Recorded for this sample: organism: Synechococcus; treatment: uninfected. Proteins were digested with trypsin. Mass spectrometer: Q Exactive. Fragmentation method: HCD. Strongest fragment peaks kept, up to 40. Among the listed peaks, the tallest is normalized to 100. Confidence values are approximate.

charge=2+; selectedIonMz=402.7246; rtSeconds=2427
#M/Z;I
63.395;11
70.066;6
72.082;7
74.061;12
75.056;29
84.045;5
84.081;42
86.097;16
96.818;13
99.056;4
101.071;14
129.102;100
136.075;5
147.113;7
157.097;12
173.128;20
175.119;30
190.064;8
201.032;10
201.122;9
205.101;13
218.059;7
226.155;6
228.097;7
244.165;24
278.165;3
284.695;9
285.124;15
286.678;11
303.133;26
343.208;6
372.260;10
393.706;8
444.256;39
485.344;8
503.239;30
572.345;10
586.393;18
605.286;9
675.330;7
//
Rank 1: TMKPTAR (probable)
Theoretical neutral mass: 803.4324 Da; Mass error: +2.8 ppm; Explained intensity: 27%
Ion assignments:
  70.07 immonium P
  74.06 a1
  84.08 immonium K-NH3
  175.12 y1
  205.10 a2
  278.17 y5-NH3²⁺
  286.68 y5²⁺
  444.26 y4
  572.35 y5